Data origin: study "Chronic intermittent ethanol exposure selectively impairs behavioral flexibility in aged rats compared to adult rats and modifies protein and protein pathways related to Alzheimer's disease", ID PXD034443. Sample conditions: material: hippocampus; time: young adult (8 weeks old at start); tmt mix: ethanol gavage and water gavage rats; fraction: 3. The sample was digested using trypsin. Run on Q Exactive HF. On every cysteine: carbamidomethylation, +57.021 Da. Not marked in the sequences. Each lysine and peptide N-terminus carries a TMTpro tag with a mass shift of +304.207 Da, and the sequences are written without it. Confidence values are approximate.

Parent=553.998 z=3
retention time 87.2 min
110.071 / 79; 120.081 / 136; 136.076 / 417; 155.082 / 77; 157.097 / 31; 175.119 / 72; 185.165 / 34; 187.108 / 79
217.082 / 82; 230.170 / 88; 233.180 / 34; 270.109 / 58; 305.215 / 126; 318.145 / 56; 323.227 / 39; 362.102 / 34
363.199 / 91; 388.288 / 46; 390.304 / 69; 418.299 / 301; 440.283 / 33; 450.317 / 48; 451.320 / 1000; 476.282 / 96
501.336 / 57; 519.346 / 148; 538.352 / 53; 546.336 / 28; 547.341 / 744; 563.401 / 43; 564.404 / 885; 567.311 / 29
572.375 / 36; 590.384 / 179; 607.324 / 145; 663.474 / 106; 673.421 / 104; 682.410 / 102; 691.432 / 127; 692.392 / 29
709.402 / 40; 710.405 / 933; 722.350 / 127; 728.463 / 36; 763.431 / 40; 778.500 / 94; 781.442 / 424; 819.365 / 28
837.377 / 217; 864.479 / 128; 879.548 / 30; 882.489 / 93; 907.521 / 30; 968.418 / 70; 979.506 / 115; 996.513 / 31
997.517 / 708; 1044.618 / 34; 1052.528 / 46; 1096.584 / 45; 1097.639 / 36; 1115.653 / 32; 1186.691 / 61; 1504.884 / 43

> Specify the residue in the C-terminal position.
That is lysine (K).

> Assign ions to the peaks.
136.076 = imm Y, 217.082 = internal-TD, 305.215 = cleaved tag, 390.304 = a1, 418.299 = b1, 451.320 = y1, 519.346 = a2, 547.341 = b2, 564.404 = y2, 663.474 = y3, 682.410 = a3, 692.392 = b3-H2O, 710.405 = b3, 763.431 = b4-H2O, 778.500 = y4, 781.442 = b4, 864.479 = b5-H2O, 879.548 = y5, 882.489 = b5, 979.506 = b6-H2O, 997.517 = b6, 1096.584 = b7

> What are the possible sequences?
LEYATDVLK
Estimated probability: 0.99

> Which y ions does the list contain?
y1, y2, y3, y4 and y5.

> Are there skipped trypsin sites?
No site was missed.

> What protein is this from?
Plexin-A2 (Plxna2, D3ZWP6), residues 1398 to 1406; the same sequence is also encoded elsewhere (other genes: 2).

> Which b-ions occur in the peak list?
b1, b2, b3, b4, b5, b6 and b7.